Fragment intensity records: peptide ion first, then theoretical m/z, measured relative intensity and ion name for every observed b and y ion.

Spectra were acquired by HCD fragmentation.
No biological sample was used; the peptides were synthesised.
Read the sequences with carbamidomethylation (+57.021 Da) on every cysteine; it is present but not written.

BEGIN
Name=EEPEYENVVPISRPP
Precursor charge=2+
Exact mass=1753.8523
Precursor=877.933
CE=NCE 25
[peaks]
213.123|0.06 "y(2)" / 259.092|0.02 "b(2)" / 369.224|0.04 "y(3)" / 456.257|0.07 "y(4)" / 485.188|0.02 "b(4)" / 569.341|0.02 "y(5)" / 648.251|0.04 "b(5)" / 666.393|1.00 "y(6)" / 748.891|0.57 "y(13)^2+" / 765.462|0.36 "y(7)"
777.294|0.04 "b(6)" / 864.530|0.05 "y(8)" / 891.337|0.02 "b(7)" / 978.573|0.13 "y(9)" / 990.405|0.10 "b(8)" / 1089.474|0.19 "b(9)" / 1107.616|0.10 "y(10)" / 1270.679|0.05 "y(11)" / 1399.722|0.01 "y(12)" / 1496.774|0.02 "y(13)"
1542.743|0.02 "b(13)"
END

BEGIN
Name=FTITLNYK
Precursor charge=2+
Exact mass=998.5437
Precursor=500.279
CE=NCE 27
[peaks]
147.113|0.02 "y(1)" / 249.123|0.44 "b(2)" / 310.176|0.06 "y(2)" / 376.221|0.06 "y(6)^2+" / 424.219|0.10 "y(3)" / 426.745|0.01 "y(7)^2+" / 463.255|0.02 "b(4)" / 537.303|0.16 "y(4)" / 638.351|0.64 "y(5)" / 751.435|1.00 "y(6)"
852.483|0.30 "y(7)"
END

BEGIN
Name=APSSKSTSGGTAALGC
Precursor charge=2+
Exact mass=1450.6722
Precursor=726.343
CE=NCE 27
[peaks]
169.097|0.05 "b(2)" / 179.048|0.51 "y(1)" / 236.070|1.00 "y(2)" / 256.129|0.03 "b(3)" / 343.161|0.02 "b(4)" / 349.154|0.46 "y(3)" / 420.191|0.14 "y(4)" / 471.256|0.09 "b(5)" / 481.233|0.07 "b(11)^2+" / 491.228|0.05 "y(5)"
516.751|0.32 "b(12)^2+" / 552.270|0.51 "b(13)^2+" / 558.288|0.05 "b(6)" / 592.276|0.02 "y(6)" / 608.812|0.20 "b(14)^2+" / 637.323|0.09 "b(15)^2+" / 642.298|0.02 "y(14)^2+" / 649.297|0.02 "y(7)" / 659.336|0.05 "b(7)" / 690.825|0.13 "y(15)^2+"
706.319|0.03 "y(8)" / 746.368|0.07 "b(8)" / 793.351|0.03 "y(9)" / 803.389|0.03 "b(9)" / 860.411|0.04 "b(10)" / 961.458|0.08 "b(11)" / 981.431|0.01 "y(11)" / 1032.496|0.18 "b(12)" / 1103.533|0.46 "b(13)" / 1109.526|0.01 "y(12)"
1196.558|0.02 "y(13)" / 1216.617|0.34 "b(14)" / 1273.638|0.13 "b(15)" / 1283.590|0.04 "y(14)"
END

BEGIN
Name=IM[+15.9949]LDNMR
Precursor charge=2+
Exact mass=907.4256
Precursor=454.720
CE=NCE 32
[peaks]
175.119|0.13 "y(1)" / 261.127|0.13 "b(2)" / 306.159|0.03 "y(2)" / 398.178|0.02 "y(6)^2+" / 420.202|0.32 "y(3)" / 535.229|0.29 "y(4)" / 648.313|1.00 "y(5)" / 795.349|0.27 "y(6)"
END

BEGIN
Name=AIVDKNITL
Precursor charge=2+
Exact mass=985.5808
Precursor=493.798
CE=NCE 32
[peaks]
132.102|0.38 "y(1)" / 185.128|1.00 "b(2)" / 233.150|0.46 "y(2)" / 284.197|0.08 "b(3)" / 399.224|0.05 "b(4)" / 401.737|0.02 "y(7)^2+" / 527.319|0.05 "b(5)" / 588.372|0.19 "y(5)" / 641.362|0.32 "b(6)" / 703.398|0.40 "y(6)"
754.446|0.24 "b(7)" / 802.467|0.78 "y(7)" / 855.493|0.05 "b(8)"
END

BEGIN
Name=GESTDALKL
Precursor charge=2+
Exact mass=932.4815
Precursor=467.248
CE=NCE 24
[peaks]
132.102|0.24 "y(1)" / 187.071|0.52 "b(2)" / 260.197|0.20 "y(2)" / 274.103|0.08 "b(3)" / 280.176|0.06 "y(5)^2+" / 330.700|0.01 "y(6)^2+" / 373.281|0.04 "y(3)" / 374.216|0.06 "y(7)^2+" / 375.151|0.03 "b(4)" / 401.701|0.02 "b(8)^2+"
438.737|0.01 "y(8)^2+" / 444.318|0.07 "y(4)" / 490.178|0.02 "b(5)" / 559.345|0.17 "y(5)" / 561.215|0.03 "b(6)" / 660.393|0.18 "y(6)" / 674.299|0.10 "b(7)" / 747.425|1.00 "y(7)" / 802.394|0.07 "b(8)"
END

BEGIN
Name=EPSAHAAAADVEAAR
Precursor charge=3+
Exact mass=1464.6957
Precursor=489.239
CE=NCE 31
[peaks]
175.119|0.15 "y(1)" / 246.156|0.10 "y(2)" / 273.156|0.06 "y(5)^2+" / 317.193|0.52 "y(3)" / 446.236|1.00 "y(4)" / 541.273|0.02 "y(11)^2+" / 545.304|0.29 "y(5)" / 575.262|0.20 "b(12)^2+" / 620.307|0.02 "y(13)^2+" / 646.299|0.32 "b(14)^2+"
660.331|0.26 "y(6)" / 668.834|0.01 "y(14)^2+" / 731.368|0.07 "y(7)" / 802.405|0.03 "y(8)" / 873.442|0.02 "y(9)" / 921.406|0.02 "b(10)"
END

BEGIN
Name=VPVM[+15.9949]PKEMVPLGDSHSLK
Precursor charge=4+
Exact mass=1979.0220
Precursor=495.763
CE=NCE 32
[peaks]
147.113|0.10 "y(1)" / 197.128|0.20 "b(2)" / 242.648|0.03 "y(4)^2+" / 260.197|0.03 "y(2)" / 286.164|0.15 "y(5)^2+" / 296.197|0.02 "b(3)" / 318.507|0.07 "y(9)^3+" / 334.694|0.01 "b(6)^2+" / 343.677|0.03 "y(6)^2+" / 347.229|0.09 "y(3)"
372.188|0.07 "y(7)^2+" / 399.215|0.05 "b(7)^2+" / 428.730|0.05 "y(8)^2+" / 443.232|0.06 "b(4)" / 464.735|0.36 "b(8)^2+" / 477.256|1.00 "y(9)^2+" / 484.288|0.05 "y(4)" / 513.273|0.10 "y(14)^3+" / 514.269|0.14 "b(9)^2+" / 526.790|0.04 "y(10)^2+"
562.285|0.02 "y(15)^3+" / 562.796|0.01 "b(10)^2+" / 571.320|0.19 "y(5)" / 595.308|0.02 "y(16)^3+" / 627.658|0.05 "y(17)^3+" / 686.347|0.10 "y(6)" / 743.368|0.86 "y(7)" / 769.406|0.06 "y(14)^2+" / 797.423|0.05 "b(7)" / 842.923|0.03 "y(15)^2+"
856.452|0.34 "y(8)" / 892.458|0.02 "y(16)^2+" / 917.466|0.01 "b(17)^2+" / 928.463|0.24 "b(8)" / 953.505|0.69 "y(9)" / 1027.531|0.02 "b(9)" / 1052.573|0.02 "y(10)"
END

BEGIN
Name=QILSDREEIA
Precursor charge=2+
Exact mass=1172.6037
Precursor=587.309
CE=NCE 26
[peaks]
203.139|0.11 "y(2)" / 242.150|0.22 "b(2)" / 355.234|0.06 "b(3)" / 486.243|0.06 "b(8)^2+" / 542.785|0.07 "b(9)^2+" / 732.352|0.09 "y(6)" / 819.384|0.51 "y(7)" / 932.468|1.00 "y(8)" / 971.479|0.16 "b(8)" / 1045.552|0.03 "y(9)"
END

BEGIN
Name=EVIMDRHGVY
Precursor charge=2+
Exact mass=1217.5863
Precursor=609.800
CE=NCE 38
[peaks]
182.081|0.24 "y(1)" / 229.118|0.56 "b(2)" / 281.150|0.03 "y(2)" / 342.202|0.06 "b(3)" / 439.203|0.06 "y(7)^2+" / 441.219|0.04 "b(7)^2+" / 469.729|0.09 "b(8)^2+" / 473.243|0.02 "b(4)" / 475.230|0.16 "y(4)" / 495.745|0.07 "y(8)^2+"
519.263|0.02 "b(9)^2+" / 631.331|0.39 "y(5)" / 744.371|0.10 "b(6)" / 746.358|0.40 "y(6)" / 877.398|1.00 "y(7)" / 881.430|0.02 "b(7)" / 938.451|0.06 "b(8)" / 990.483|0.79 "y(8)" / 1089.551|0.03 "y(9)"
END